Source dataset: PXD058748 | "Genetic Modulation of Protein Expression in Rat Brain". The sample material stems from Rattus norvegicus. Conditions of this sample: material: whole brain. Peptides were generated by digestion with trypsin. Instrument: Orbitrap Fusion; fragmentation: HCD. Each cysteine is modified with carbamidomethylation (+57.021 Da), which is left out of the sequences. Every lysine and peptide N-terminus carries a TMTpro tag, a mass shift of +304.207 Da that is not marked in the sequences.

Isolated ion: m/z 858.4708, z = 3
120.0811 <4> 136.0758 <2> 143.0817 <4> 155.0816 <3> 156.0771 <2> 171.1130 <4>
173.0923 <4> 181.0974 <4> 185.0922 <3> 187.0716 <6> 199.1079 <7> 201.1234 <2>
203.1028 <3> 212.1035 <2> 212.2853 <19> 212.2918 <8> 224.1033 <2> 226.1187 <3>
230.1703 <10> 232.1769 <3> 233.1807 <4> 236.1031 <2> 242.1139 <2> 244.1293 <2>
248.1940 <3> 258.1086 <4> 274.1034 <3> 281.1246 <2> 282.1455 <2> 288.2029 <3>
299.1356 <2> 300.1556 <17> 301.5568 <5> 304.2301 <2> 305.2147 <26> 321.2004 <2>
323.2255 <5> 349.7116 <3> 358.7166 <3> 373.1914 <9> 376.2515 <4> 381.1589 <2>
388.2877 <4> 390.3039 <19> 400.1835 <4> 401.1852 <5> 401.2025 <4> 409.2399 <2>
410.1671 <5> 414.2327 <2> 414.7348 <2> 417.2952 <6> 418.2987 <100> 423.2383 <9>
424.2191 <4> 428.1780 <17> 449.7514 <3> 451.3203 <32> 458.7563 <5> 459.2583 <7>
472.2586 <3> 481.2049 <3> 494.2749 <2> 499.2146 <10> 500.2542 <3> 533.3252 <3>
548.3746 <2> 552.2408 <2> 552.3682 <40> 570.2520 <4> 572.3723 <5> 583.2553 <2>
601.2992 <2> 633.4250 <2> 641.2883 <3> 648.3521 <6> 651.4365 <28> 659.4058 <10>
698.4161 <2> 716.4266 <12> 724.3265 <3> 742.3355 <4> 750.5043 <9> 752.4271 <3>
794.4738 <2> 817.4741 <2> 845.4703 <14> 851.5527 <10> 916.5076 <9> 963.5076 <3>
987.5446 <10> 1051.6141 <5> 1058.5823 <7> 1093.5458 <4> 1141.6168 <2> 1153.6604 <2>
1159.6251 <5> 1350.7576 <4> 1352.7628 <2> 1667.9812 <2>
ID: LPGSGEAAATPTM(+15.99)SMTVVTK, moderate, 75%; alternatively LPGSGEAAATPTMSM(+15.99)TVVTK, very weak, 15%
Positional isomers that this scan does not fully resolve.
Observed mass: 2572.391 Da
Fragment matches (top candidate): b_1 = 418.30, y_2 = 552.37, y_1 = 451.32, y_3 = 651.44, whole tag = 305.21, a_1 = 390.30, TPT internal = 300.16, PGSGE internal = 428.18, b_6 = 845.47, b_5 = 716.43, b_4 = 659.41, PGSGEA internal = 499.21, b_8 = 987.54, y_5 = 851.55, y_4 = 750.50, b_7 = 916.51, b_9 = 1058.58, TP internal = 199.11, GE internal = 187.07, b_10 = 1159.63, b_3 = 572.37, y_7-H2O = 1051.61, AT internal = 173.09, y_10-CH4SO = 1350.76, AA internal = 143.08, GEA internal = 258.11, TP-H2O internal = 181.10, TP-CO internal = 171.11, AAT-H2O internal = 226.12, SGE internal = 274.10, PG internal = 155.08, b_10-H2O = 1141.62, y_3-H2O = 633.43, PGS internal = 242.11, AAT internal = 244.13, b_5-H2O = 698.42, PGS-H2O internal = 224.10, TPT-H2O internal = 282.15, PGSG internal = 299.14, a_6 = 817.47, TV internal = 201.12